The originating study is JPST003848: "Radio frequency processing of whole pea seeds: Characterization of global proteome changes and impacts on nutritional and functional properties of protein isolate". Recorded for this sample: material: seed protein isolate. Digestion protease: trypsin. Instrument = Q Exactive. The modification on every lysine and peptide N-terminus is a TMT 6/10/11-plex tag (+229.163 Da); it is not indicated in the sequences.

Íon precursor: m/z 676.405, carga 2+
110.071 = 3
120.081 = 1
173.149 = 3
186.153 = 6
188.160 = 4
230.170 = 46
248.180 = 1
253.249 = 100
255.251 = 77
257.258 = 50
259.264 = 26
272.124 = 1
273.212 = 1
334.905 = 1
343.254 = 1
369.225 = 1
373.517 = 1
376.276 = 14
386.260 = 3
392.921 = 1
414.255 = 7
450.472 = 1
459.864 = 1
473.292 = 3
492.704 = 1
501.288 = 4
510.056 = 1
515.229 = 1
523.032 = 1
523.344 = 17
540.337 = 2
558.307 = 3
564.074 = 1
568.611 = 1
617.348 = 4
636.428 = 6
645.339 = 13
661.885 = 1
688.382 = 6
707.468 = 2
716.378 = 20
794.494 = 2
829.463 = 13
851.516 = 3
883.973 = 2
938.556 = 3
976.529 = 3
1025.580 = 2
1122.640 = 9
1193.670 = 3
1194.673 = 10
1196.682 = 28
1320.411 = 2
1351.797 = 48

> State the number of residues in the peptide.
It contains 9 residues.

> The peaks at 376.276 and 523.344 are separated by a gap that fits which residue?
It works out to 147.068, which fits phenylalanine (F) (residue mass 147.068).

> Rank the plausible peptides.
PSSGSAIFK
Confidence: 99%

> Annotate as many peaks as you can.
120.08 = imm. F, 230.17 = intact tag, 376.28 = y1, 386.26 = a2, 414.26 = b2, 473.29 = a3, 501.29 = b3, 523.34 = y2, 558.31 = b4, 617.35 = a5, 636.43 = y3, 645.34 = b5, 688.38 = a6, 707.47 = y4, 716.38 = b6, 794.49 = y5, 829.46 = b7, 851.52 = y6, 938.56 = y7, 976.53 = b8, 1025.58 = y8, 1351.80 = precursor